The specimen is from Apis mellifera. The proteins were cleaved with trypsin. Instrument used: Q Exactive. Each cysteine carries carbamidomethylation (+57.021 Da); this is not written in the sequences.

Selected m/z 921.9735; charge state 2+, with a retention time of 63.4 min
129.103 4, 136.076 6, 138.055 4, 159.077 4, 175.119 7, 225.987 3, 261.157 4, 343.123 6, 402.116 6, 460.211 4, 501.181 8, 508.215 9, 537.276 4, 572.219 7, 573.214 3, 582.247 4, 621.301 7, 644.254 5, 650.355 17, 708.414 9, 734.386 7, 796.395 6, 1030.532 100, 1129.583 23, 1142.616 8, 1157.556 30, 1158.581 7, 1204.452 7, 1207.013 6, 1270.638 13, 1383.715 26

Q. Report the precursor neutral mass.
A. Computed: 1841.932 Da. Method: (m/z − 1.00728) × 2.

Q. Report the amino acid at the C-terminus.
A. K, that is, lysine.

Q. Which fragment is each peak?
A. 129.103 [y1-H2O]; 159.077 [b2]; 261.157 [y2]; 343.123 [b4-H2O]; 460.211 [b5]; 508.215 [y4]; 621.301 [y5]; 734.386 [y6]; 1157.556 [y10]; 1270.638 [y11]; 1383.715 [y12]

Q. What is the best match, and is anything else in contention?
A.
* GTDSVLLSAQHLLSCNK [very high, 99%]